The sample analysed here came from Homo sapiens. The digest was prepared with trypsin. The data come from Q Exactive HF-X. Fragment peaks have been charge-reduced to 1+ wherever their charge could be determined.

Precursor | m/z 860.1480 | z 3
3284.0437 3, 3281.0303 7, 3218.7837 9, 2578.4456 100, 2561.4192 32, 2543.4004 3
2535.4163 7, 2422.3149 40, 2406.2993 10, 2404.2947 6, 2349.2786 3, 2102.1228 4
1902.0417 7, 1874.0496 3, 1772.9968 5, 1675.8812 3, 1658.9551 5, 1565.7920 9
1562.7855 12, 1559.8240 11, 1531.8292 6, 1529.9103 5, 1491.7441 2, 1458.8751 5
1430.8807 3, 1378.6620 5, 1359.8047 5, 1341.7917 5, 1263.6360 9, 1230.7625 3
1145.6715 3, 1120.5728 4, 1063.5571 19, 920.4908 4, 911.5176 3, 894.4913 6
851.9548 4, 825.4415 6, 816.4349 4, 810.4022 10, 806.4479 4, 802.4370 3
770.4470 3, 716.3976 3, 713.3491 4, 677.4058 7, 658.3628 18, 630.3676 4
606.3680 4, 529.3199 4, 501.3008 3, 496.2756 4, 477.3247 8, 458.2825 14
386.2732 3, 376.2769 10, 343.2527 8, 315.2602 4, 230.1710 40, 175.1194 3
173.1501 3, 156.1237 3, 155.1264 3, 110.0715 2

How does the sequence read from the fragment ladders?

A precursor at m/z 860.1480 with charge 3+ means a neutral mass of 2577.422 Da.

The y series is read from the C-terminus and starts from water plus a proton (19.018):
y1 376.2769: +357.2591 = K(+229.16)
y2 477.3247: +101.0478 = T
y3 606.3680: +129.0433 = E
y4 677.4058: +71.0378 = A
y5 806.4479: +129.0421 = E
y6 920.4908: +114.0429 = N
y8 1120.5728: +200.0820 = a gap consistent with A + E
Spacing between the final y ion and MH+: 1457.86 = an unread stretch

From a start of one proton (1.007), the b ions read from the N-terminal end:
b1 386.2732: +385.2659 = R with the terminal +229.16
b2 501.3008: +115.0276 = D
b ion 1145.6715: +644.3707 = an unread stretch
b ion 1359.8047: +214.1332 = a gap consistent with L/I + T
b ion 1458.8751: +99.0704 = V
b ion 1529.9103: +71.0352 = A
b ion 1658.9551: +129.0448 = E
b ion 1772.9968: +114.0417 = N
b ion 1902.0417: +129.0449 = E
b ion 2102.1228: +200.0811 = a gap consistent with A + E
Between the last b ion and the whole peptide (MH+ - H2O): 458.30 = a gap consistent with K(+229.16) + T

So far the sequence reads [+229.1629]-RD<644.3707><214.1332>VAENEAETK[+229.1629], with masses in place of the unread parts.

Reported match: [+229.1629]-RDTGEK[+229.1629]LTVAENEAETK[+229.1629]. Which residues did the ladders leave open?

644.3707: TGEK[+229.1629], 644.370 by calculation
214.1332: LT, 214.132 by calculation
Its calculated mass is 2577.422 Da, and the precursor gives 2577.422.

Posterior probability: 99%
Fragment ions: 230.1710 -> cleaved tag, 376.2769 -> y1, 386.2732 -> b1, 477.3247 -> y2, 501.3008 -> b2, 606.3680 -> y3, 677.4058 -> y4, 806.4479 -> y5, 920.4908 -> y6, 1120.5728 -> y8, 1145.6715 -> b6, 1341.7917 -> b8-H2O, 1359.8047 -> b8, 1430.8807 -> a9, 1458.8751 -> b9, 1529.9103 -> b10, 1658.9551 -> b11, 1772.9968 -> b12, 1874.0496 -> a13, 1902.0417 -> b13, 2102.1228 -> b15, 2578.4456 -> prec